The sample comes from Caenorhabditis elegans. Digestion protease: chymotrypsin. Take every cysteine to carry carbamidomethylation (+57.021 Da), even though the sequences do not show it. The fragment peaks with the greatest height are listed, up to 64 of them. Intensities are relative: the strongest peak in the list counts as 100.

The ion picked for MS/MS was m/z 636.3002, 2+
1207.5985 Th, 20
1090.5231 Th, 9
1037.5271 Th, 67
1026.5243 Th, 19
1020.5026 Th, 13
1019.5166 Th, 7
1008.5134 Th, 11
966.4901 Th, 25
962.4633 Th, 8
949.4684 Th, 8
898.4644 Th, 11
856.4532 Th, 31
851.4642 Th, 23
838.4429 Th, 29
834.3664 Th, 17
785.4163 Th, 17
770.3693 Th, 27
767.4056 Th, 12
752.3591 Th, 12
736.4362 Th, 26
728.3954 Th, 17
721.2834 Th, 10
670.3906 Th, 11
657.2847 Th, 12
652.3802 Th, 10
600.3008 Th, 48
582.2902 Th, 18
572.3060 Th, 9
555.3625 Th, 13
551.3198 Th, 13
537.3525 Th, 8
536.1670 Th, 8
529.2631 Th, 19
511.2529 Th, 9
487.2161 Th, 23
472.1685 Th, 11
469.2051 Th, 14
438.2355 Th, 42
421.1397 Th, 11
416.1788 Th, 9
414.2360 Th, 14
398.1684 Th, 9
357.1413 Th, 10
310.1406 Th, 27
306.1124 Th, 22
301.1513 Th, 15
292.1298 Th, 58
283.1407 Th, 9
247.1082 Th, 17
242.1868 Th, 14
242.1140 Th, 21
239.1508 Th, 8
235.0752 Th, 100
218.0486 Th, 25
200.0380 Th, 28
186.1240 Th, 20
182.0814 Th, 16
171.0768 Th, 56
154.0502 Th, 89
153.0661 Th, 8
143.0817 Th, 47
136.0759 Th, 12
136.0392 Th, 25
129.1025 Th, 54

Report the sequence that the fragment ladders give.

Precursor neutral mass is 1270.586 Da (m/z 636.3002, charge state 2+).

y series from the C-terminal end, starting value H2O + H+ (19.018):
y1 182.0814: +163.0636 = Y
y2 310.1406: +128.0592 = Q
y3 438.2355: +128.0949 = K
y4 551.3198: +113.0843 = L/I
y6 736.4362: +185.1164 = a gap, perhaps G + K
y7 851.4642: +115.0280 = D
y8 966.4901: +115.0259 = D
y9 1037.5271: +71.0370 = A
MH+ exceeds the last y ion by 234.07, corresponding to a gap, perhaps M(+15.99) + S

With a proton (1.007) as the starting point, the b ladder from the N-terminus reads:
b2 235.0752: +234.0679 = a gap, perhaps M(+15.99) + S
b3 306.1124: +71.0372 = A
b4 421.1397: +115.0273 = D
b5 536.1670: +115.0273 = D
b7 721.2834: +185.1164 = a gap, perhaps G + K
b8 834.3664: +113.0830 = L/I
b9 962.4633: +128.0969 = K
b10 1090.5231: +128.0598 = Q
Step from the final b ion to the whole peptide (MH+ - H2O): 163.06 = Y

Together the steps give <gap 234.0679>ADD<gap 185.1164>LKQY, with each open stretch written as its mass. I and L are not distinguished.

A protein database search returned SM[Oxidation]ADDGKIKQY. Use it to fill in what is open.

234.0679 Da is SM[Oxidation], whose residues add up to 234.067.
185.1164 Da is GK, whose residues add up to 185.116.
The whole peptide comes to 1270.586 Da, against 1270.586 measured.

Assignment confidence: near certain
Fragment ions:
182.0814 y1
310.1406 y2
438.2355 y3
551.3198 y4
736.4362 y6
851.4642 y7
966.4901 y8
1037.5271 y9
235.0752 b2
306.1124 b3
421.1397 b4
536.1670 b5
721.2834 b7
834.3664 b8
962.4633 b9
1090.5231 b10
292.1298 y2-H2O
949.4684 y8-NH3
1019.5166 y9-H2O
1020.5026 y9-NH3
171.0768 b2-CH4SO
242.1140 b3-CH4SO
357.1413 b4-CH4SO
472.1685 b5-CH4SO
657.2847 b7-CH4SO
770.3693 b8-CH4SO
898.4644 b9-CH4SO
1026.5243 b10-CH4SO
301.1513 int. DGK
414.2360 int. DGKI
416.1788 int. DDGK
136.0759 Y immonium